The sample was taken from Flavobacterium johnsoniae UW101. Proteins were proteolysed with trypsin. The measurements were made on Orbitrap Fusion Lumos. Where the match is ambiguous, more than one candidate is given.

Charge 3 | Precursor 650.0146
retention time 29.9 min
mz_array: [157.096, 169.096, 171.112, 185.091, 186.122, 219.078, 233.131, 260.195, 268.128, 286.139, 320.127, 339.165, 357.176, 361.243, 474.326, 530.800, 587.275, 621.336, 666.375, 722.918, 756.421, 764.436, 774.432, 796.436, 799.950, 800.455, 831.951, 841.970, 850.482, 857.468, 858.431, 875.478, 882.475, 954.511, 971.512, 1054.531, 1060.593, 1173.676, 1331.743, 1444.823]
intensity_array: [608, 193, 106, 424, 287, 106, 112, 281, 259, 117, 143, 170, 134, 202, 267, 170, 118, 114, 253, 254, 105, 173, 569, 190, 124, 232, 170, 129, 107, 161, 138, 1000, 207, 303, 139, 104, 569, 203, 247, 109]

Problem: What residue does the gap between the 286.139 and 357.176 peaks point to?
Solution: The match is alanine (A): gap 71.037, residue mass 71.037.

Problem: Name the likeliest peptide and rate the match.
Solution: SPTAM(ox)LGTIK(cam)TGQDLTIK (good)

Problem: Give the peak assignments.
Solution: 260.195: y2; 361.243: y3; 474.326: y4; 774.432: y7; 875.478: y8; 1060.593: y9; 530.800: y9++; 1173.676: y10; 1331.743: y12; 666.375: y12++; 1444.823: y13; 722.918: y13++; 796.436: y14++; 831.951: y15++; 882.475: y16++; 185.091: b2; 286.139: b3; 357.176: b4; 756.421: y7-H2O; 857.468: y8-H2O; 764.436: y14-CH4SO++; 799.950: y15-CH4SO++; 850.482: y16-CH4SO++; 268.128: b3-H2O; 339.165: b4-H2O; 157.096: a2; 171.112: internal LG; 219.078: internal AM(ox); 320.127: internal TAM(ox); 800.455: y15-CH4SO++ isotope

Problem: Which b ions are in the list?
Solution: b2, b3 and b4.